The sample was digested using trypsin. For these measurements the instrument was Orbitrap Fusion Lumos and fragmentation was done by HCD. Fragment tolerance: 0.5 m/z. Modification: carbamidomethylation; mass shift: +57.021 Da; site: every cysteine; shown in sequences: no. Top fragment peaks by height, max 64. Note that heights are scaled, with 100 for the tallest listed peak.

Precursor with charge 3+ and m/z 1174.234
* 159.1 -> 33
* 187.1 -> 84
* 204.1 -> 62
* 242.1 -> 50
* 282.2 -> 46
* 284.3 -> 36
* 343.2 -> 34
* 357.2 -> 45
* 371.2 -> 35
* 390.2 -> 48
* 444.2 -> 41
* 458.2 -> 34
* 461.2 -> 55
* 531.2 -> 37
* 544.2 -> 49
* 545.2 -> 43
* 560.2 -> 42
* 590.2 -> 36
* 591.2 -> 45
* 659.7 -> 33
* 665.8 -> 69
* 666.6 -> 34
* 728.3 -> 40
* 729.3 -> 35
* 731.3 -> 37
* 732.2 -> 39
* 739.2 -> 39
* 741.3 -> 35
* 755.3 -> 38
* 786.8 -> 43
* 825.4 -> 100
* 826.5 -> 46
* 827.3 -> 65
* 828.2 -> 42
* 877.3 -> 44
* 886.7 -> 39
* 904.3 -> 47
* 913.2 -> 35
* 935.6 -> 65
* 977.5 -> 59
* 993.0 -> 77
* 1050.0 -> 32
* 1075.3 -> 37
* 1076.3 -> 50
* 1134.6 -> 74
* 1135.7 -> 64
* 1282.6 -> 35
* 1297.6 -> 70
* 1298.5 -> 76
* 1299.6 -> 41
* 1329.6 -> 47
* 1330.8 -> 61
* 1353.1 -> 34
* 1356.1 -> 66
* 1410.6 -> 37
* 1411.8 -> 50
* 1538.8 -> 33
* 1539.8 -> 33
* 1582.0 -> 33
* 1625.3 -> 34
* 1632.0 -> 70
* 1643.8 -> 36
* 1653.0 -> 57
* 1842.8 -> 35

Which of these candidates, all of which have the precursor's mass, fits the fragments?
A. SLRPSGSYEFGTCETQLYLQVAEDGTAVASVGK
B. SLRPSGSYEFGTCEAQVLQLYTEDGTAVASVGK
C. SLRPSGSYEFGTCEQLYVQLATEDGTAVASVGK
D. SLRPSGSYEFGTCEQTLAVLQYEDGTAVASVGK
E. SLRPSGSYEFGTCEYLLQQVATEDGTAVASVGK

Which one? B, SLRPSGSYEFGTCEAQVLQLYTEDGTAVASVGK. The b and y ions that match come to 13 for A, 18 for B, 14 for C, 13 for D and 13 for E.

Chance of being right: 99%
Peak identities: y2+ 204.1 | b7++ 343.2 | b3+ 357.2 | y4+ 390.2 | y5+ 461.2 | y6+ 560.2 | b17++ 935.6 | b9+ 977.5 | y12+ 1134.6 | y12+ iso1 1135.7 | b12+ 1282.6 | y13+ 1297.6 | y14+ 1410.6 | y15+ 1538.8 | y15+ iso1 1539.8